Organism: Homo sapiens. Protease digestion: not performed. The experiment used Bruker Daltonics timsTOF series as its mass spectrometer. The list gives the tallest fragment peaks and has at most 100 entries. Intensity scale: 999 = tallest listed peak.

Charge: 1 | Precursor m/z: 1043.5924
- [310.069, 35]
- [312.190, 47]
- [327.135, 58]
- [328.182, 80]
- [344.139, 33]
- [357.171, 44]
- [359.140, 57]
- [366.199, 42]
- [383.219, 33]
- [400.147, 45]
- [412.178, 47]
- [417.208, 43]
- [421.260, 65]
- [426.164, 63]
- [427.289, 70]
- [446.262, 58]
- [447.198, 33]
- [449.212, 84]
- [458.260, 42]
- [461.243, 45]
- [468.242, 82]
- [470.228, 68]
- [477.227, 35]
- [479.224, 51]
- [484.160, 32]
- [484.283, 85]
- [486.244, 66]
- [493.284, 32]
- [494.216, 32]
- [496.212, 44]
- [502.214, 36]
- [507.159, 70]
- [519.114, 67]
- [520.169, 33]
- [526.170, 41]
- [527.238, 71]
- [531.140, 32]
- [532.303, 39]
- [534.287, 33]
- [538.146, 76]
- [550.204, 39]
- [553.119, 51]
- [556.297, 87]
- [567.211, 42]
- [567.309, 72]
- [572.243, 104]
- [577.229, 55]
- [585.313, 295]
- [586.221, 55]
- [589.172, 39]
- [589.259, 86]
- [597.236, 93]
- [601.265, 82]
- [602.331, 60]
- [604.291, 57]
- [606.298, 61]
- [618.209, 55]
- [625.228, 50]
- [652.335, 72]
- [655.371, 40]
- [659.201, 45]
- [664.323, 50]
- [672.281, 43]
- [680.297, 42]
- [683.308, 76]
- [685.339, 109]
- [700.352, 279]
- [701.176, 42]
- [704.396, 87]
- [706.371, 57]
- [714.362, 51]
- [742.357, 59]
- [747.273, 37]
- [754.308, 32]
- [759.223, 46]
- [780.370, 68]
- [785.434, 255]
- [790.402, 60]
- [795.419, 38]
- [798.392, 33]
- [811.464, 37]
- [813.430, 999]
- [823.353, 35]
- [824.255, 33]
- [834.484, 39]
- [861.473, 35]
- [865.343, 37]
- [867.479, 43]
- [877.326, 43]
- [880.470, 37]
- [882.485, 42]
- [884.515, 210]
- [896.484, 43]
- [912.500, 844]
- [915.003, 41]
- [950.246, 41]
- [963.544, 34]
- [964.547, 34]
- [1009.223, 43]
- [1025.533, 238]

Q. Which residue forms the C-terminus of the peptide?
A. Residue: leucine or isoleucine (L/I).

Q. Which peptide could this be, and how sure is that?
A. KEDLVDLVL (confidence 98%)

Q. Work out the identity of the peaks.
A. b7 (813.430); b8 (912.500); b5 (585.313); b6 (700.352); a7 (785.434); a8 (884.515); b4-18 (468.242); internal DLV (328.182); b6-17 (683.308); b5-18 (567.309); b4 (486.244); a4 (458.260); b7-18 (795.419)

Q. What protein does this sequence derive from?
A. E3 ubiquitin-protein ligase RNF34 (RNF34, Q969K3), residues 140 to 148.

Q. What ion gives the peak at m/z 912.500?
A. mz=912.500; ion=b8; description=the first 8 residues (KEDLVDLV), charge 1+

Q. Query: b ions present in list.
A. b4, b5, b6, b7 and b8.